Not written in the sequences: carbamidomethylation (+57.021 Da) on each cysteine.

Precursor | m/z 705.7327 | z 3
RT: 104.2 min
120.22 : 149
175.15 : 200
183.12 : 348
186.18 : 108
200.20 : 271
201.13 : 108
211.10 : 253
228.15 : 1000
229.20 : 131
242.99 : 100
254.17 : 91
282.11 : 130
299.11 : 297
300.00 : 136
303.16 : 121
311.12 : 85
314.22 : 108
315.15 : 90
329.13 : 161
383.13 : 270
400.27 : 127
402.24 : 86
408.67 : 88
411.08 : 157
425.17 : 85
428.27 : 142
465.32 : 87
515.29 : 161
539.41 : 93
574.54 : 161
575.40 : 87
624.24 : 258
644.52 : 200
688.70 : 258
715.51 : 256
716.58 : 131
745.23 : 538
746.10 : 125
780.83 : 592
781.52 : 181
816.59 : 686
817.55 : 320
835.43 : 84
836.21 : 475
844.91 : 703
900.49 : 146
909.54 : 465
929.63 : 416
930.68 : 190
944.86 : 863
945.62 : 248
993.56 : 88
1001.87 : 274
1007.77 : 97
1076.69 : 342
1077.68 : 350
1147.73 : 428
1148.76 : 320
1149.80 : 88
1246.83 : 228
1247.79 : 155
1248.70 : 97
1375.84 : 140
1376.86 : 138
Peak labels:
175.15  y1
303.16  y2
402.24  y3
644.52  y5
715.51  y6
816.59  y7
929.63  y8
465.32  y8++
1076.69  y9
1147.73  y10
574.54  y10++
1246.83  y11
1375.84  y12
688.70  y12++
745.23  y13++
780.83  y14++
844.91  y15++
944.86  y17++
1001.87  y18++
228.15  b2
299.11  b3
428.27  b4
211.10  b2-NH3
282.11  b3-NH3
200.20  a2
400.27  a4
624.24  y11++ or y17-H2O+++
120.22  immonium F
716.58  y6 13C
817.55  y7 13C
930.68  y8 13C
1148.76  y10 13C
1247.79  y11 13C
1376.86  y12 13C
Best candidate: LNAEQALEVAFLTAELVKR 0.99
Theoretical neutral mass: 2114.1736 Da | Mass error: +1.3 ppm | Backbone bonds with an ion: 17 of 18 | Precursor neutral mass: 2114.176 Da | Order taken from the database: E15-L16

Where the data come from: The sample material stems from Methylorubrum extorquens PA1. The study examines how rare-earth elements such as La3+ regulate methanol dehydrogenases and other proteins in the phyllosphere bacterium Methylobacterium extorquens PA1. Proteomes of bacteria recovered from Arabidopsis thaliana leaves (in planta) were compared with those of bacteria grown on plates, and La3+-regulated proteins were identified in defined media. Recorded for this sample: strain: PA1; material: bacterial cells. Proteolysis: trypsin. Instrument: Orbitrap Fusion, HCD. Low-resolution MS/MS; allow 0.5 m/z on fragment masses.